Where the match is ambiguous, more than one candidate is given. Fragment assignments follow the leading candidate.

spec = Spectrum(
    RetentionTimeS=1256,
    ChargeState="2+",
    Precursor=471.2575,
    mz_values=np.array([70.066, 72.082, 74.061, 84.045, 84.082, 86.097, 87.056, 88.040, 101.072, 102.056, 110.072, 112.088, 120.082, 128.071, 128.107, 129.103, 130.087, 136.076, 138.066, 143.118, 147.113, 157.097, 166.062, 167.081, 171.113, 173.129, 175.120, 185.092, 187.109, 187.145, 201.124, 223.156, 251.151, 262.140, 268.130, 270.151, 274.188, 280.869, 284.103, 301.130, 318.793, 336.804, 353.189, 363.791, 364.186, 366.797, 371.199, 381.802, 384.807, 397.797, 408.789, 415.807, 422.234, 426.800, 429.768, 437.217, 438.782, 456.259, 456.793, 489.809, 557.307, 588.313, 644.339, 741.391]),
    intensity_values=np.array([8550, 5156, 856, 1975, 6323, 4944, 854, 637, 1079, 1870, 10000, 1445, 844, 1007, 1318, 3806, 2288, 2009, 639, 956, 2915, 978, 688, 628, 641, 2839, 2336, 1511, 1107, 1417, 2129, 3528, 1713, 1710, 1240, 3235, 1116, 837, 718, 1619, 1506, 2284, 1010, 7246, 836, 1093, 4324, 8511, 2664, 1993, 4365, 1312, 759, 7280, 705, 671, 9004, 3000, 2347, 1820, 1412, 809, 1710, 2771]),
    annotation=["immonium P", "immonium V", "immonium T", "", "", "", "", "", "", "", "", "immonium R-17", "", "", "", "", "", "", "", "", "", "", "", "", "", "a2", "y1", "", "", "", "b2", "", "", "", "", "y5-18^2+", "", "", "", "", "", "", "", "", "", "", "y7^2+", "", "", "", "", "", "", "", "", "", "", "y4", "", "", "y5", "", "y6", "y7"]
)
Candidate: VTPSTPSPR
Confidence in the match: 99%
Mass error: +2.8 ppm
Backbone bonds with an ion: 5 of 8
Species: Homo sapiens
Precursor neutral mass: 940.500 Da
Residues whose order the peaks leave open: V1-T2, P6-P8

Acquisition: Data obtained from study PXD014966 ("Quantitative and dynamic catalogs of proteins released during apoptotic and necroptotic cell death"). The sample was taken from Homo sapiens. Sample conditions: time: 7 h; method: label-free. Digestion was done with trypsin. The peptide ions were fragmented by HCD.